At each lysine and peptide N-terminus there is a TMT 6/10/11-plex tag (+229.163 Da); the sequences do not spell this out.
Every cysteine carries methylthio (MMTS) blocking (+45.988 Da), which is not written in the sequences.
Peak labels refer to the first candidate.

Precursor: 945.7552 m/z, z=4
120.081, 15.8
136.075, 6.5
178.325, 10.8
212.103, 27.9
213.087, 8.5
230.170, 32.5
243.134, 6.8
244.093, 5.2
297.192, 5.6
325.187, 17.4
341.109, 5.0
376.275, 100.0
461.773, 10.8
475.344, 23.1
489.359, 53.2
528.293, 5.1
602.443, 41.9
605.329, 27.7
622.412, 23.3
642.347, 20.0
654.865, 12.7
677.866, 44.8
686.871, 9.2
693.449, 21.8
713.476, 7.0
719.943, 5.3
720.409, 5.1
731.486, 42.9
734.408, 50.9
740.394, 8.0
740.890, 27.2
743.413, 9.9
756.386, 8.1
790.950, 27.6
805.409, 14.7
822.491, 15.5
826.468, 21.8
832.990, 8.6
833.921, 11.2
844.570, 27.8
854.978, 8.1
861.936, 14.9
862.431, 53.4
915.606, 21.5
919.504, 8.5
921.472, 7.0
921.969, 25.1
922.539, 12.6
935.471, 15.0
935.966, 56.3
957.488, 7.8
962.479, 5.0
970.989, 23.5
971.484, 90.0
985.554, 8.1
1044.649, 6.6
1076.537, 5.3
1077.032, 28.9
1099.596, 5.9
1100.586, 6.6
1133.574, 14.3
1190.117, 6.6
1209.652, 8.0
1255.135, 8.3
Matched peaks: 376.275 (y1), 489.359 (y2), 602.443 (y3), 731.486 (y4), 844.570 (y5), 915.606 (y6), 1044.649 (y7), 922.539 (b4), 461.773 (b4^2), 1209.652 (b7), 605.329 (b7^2), 654.865 (b8^2), 740.890 (b10^2), 805.409 (b11^2), 833.921 (b12^2), 862.431 (b13^2), 935.966 (b14^2), 971.484 (b15^2), 1077.032 (b17^2), 1133.574 (b18^2), 1190.117 (b19^2), 713.476 (y4-H2O), 962.479 (b15-H2O^2), 212.103 (int(PN)), 243.134 (int(LE)), 244.093 (int(EN)), 325.187 (int(PNI)), 120.081 (F immonium), 136.075 (Y immonium), 230.170 (intact tag)
Possible peptides:
- YGKDATN[Deamidated]VGDEGGFAPNILENNEALELLK, 95%
Modified residues: deamidation on N7; Molecular formula: C159[13C]12H270N37[15N]3O55; Monoisotopic mass: 3778.9874 Da; Precursor error: +1.1 ppm; Species: Mus musculus; Observed mass: 3778.992 Da; Residues the ladder does not order: Y1-D4, A5-N7, G9-D10, P16-N17, E20-N22

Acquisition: Species of origin: Mus musculus. Digestion was done with trypsin. These spectra were measured on Orbitrap Fusion Lumos.